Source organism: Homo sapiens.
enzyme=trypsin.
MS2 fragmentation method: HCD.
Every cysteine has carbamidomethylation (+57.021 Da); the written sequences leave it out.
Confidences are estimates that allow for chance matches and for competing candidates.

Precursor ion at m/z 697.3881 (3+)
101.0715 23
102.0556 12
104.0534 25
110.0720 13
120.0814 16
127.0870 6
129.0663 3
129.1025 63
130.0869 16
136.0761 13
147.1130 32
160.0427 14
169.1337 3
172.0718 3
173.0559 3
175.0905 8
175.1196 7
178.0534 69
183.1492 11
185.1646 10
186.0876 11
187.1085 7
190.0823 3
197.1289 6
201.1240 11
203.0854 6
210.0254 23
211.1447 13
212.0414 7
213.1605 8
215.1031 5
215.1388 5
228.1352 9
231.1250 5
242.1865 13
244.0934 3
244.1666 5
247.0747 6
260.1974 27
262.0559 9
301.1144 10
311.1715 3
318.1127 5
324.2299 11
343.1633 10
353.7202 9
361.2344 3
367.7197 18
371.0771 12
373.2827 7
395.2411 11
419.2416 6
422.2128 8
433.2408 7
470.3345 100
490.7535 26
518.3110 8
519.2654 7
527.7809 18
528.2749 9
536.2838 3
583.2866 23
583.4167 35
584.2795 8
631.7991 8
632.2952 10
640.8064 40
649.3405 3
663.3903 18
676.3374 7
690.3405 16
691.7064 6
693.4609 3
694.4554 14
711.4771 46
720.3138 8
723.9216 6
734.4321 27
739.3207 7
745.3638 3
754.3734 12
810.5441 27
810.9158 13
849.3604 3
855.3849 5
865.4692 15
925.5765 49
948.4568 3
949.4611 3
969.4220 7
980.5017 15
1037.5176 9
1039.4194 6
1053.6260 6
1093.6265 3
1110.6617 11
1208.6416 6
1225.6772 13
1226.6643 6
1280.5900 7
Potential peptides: {"LKHGAGVAMDGQDVQLPLLK": "near certain"}
Elemental formula: C92H156N26O27S; Theoretical neutral mass: 2089.1354 Da; Backbone bonds with an ion: 14 of 19; Precursor neutral mass: 2089.142 Da; Stretches of unproven order: L1-K2, H3-V7
Ions assigned: 101.0715 is Q immonium, 104.0534 is M immonium, 110.0720 is H immonium, 129.0663 is internal GA, 129.1025 is y1-H2O+, 130.0869 is y1-NH3+, 147.1130 is y1+, 173.0559 is internal DG, 175.0905 is internal AM-CO, 183.1492 is internal LP-CO, 186.0876 is internal GQ, 187.1085 is internal DV-CO, 203.0854 is internal AM, 211.1447 is internal LP, 215.1031 is internal DV, 228.1352 is internal VQ, 242.1865 is b2+, 244.0934 is internal QD, 247.0747 is internal MD, 260.1974 is y2+, 301.1144 is internal DGQ, 318.1127 is internal AMD, 324.2299 is internal LPL, 343.1633 is internal QDV, 361.2344 is b3-H2O+, 367.7197 is b8++, 373.2827 is y3+, 419.2416 is b4-NH3+, 433.2408 is b9++, 470.3345 is y4+, 490.7535 is b10++, 518.3110 is y9-H2O++, 519.2654 is b11++, 583.2866 is b12++, 583.4167 is y5+, 631.7991 is b13-H2O++, 632.2952 is b13-NH3++, 640.8064 is b13++, 663.3903 is b7+, 690.3405 is b14++, 691.7064 is prec-NH3+++, 694.4554 is y6-NH3+, 711.4771 is y6+, 734.4321 is b8+, 745.3638 is b15-H2O++, 754.3734 is b15++, 810.5441 is y7+, 810.9158 is b16++, 865.4692 is b9+, 925.5765 is y8+, 980.5017 is b10+, 1037.5176 is b11+, 1053.6260 is y9+, 1093.6265 is y10-NH3+, 1110.6617 is y10+, 1208.6416 is y11-NH3+, 1225.6772 is y11+, 1280.5900 is b13+